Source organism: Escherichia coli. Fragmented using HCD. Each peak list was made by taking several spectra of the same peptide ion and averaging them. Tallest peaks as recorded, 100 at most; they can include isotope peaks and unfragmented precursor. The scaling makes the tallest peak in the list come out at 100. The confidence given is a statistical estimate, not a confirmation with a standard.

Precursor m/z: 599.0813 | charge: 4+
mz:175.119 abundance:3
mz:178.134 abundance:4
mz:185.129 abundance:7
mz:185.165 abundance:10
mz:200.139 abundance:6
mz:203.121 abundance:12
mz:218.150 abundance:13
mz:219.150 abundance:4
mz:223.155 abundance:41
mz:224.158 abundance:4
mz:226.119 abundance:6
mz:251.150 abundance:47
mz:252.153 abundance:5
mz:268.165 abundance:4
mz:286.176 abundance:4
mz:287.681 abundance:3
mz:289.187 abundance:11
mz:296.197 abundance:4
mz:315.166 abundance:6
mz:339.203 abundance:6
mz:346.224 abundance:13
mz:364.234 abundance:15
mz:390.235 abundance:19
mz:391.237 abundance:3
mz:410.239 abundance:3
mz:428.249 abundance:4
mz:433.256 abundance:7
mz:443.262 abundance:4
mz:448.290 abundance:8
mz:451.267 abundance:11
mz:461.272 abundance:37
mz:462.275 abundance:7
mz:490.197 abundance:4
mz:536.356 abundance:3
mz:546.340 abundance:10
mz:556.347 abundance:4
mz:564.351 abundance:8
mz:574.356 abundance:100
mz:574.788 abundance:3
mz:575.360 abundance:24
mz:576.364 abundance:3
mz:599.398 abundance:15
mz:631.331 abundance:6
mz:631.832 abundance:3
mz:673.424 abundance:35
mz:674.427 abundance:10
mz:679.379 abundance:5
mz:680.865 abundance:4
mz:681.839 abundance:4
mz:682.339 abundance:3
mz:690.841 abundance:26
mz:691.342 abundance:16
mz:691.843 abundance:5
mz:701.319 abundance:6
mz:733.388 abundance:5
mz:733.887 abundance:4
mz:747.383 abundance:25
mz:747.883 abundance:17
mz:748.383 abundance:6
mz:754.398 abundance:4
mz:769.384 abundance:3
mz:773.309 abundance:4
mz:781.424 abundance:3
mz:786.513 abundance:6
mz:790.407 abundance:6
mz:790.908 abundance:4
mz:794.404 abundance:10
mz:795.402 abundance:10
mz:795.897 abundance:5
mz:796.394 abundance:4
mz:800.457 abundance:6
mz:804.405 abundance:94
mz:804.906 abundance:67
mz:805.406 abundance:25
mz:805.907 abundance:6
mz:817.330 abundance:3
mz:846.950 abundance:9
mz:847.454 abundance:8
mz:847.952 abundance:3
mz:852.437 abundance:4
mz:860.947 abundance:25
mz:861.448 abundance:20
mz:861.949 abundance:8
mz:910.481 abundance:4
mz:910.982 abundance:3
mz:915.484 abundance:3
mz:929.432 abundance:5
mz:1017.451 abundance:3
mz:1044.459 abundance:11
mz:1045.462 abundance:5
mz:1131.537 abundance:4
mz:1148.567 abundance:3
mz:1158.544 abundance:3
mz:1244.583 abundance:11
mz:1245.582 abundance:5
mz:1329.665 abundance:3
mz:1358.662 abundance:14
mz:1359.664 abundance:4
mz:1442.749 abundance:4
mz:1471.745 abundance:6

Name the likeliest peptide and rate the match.
HIISIN[Deamidated]DLSRDDLNLVLATAAK, secure, 99%

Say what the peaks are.
mz,ion
574.356,y6
804.405,b14^2
804.906,b14^2 iso1
251.150,b2
223.155,a2
461.272,y5
673.424,y7
690.841,b12^2
747.383,b13^2
860.947,b15^2
805.406,b14^2 iso2
575.360,y6 iso1
861.448,b15^2 iso1
390.235,y4
747.883,b13^2 iso1
691.342,b12^2 iso1
364.234,b3
218.150,y2
346.224,b3-H2O
451.267,b4
289.187,y3
674.427,y7 iso1
794.404,b7
546.340,b5-H2O
795.402,b7 iso1
564.351,b5
861.949,b15^2 iso2
433.256,b4-H2O
462.275,y5 iso1
185.129,int LA
786.513,y8
748.383,b13^2 iso2
800.457,y15^2
200.139,y2-H2O
805.907,b14^2 iso3
315.166,int ATAA
252.153,b2 iso1
691.843,b12^2 iso2
679.379,b6
268.165,int LAT-H2O
219.150,y2 iso1
556.347,y6-H2O
681.839,b12-H2O^2
443.262,y5-H2O
286.176,int LAT
910.481,b16^2
224.158,a2 iso1
852.437,b15-NH3^2
796.394,b7 iso2
576.364,y6 iso2
536.356,a5
910.982,b16^2 iso1
391.237,y4 iso1
915.484,y17^2
682.339,b12-H2O^2 iso1
287.681,y6^2

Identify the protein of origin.
Aspartate carbamoyltransferase catalytic subunit (pyrB, P0A786), residues 9 to 30.